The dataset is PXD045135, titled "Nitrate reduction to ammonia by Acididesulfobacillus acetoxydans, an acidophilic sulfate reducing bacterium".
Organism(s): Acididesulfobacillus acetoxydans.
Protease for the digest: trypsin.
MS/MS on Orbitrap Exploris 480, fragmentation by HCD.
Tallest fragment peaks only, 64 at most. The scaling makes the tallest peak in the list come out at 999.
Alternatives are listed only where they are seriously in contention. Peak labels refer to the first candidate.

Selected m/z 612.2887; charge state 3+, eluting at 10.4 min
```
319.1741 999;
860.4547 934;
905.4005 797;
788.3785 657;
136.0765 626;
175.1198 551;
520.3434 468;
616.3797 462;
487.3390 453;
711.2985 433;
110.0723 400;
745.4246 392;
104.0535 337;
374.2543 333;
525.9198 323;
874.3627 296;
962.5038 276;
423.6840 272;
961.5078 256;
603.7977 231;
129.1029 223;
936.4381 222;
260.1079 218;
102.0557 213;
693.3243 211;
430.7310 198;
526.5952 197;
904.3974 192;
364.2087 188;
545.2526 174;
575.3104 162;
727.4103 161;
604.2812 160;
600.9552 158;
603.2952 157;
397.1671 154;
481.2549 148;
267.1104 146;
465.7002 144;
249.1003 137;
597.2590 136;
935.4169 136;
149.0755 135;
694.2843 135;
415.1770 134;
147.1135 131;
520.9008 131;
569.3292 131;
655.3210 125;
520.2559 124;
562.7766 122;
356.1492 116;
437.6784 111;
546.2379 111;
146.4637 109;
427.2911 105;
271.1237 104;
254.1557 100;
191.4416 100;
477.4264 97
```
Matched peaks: {"y7": 860.4547, "y13 2+": 788.3785, "immonium Y": 136.0765, "y1": 175.1198, "y5": 616.3797, "y4": 487.3390, "b6": 711.2985, "immonium H": 110.0723, "y6": 745.4246, "immonium M": 104.0535, "y3": 374.2543, "y13 3+": 525.9198, "b7": 874.3627, "y8 iso1": 962.5038, "y8": 961.5078, "b2": 260.1079, "immonium E": 102.0557, "y7 2+": 430.7310, "y6-H2O 2+": 364.2087, "y6-H2O": 727.4103, "b3": 397.1671, "y8 2+": 481.2549, "internal HE": 267.1104, "internal HE-H2O": 249.1003, "y11 2+": 655.3210, "y9 2+": 562.7766, "b6 2+": 356.1492, "b7 2+": 437.6784}
Ranked matches:
1. MQHEANYTDEELAKR - very strong
Molecular formula: C76H119N23O28S
Theoretical neutral mass: 1833.8316 Da
Intensity explained: 57%
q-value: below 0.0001
From protein: Formate--tetrahydrofolate ligase (fhs, A0A8S0VVP6)